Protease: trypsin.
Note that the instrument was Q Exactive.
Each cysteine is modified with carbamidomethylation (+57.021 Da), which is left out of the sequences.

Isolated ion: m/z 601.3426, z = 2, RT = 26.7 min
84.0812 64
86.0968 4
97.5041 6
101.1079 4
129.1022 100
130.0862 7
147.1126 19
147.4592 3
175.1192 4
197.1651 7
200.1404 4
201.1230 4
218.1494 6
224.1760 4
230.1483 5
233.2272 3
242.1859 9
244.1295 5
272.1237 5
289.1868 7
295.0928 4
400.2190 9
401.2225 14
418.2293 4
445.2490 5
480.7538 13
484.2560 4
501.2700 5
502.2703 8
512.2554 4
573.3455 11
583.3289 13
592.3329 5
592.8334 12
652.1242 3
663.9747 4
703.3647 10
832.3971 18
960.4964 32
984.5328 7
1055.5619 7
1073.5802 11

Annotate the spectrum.
147.1126 y1; 218.1494 y2; 289.1868 y3; 418.2293 y4; 703.3647 y7; 832.3971 y8; 960.4964 y9; 480.7538 y9++; 1073.5802 y10; 242.1859 b2; 984.5328 b9; 1055.5619 b10; 129.1022 y1-H2O; 130.0862 y1-NH3; 200.1404 y2-H2O; 201.1230 y2-NH3; 400.2190 y4-H2O; 224.1760 b2-H2O; 484.2560 b9-NH3++; 101.1079 a1; 592.3329 p-H2O++; 592.8334 p-NH3++; 272.1237 EAA internal; 84.0812 K-NH3 immonium; 86.0968 L/I immonium

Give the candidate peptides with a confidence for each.
KIKEGVEEAAK
Confidence in the match: 0.99
Alternative assignments: none

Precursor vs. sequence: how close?
The error is -0.6 ppm, given a calculated m/z of 601.3430.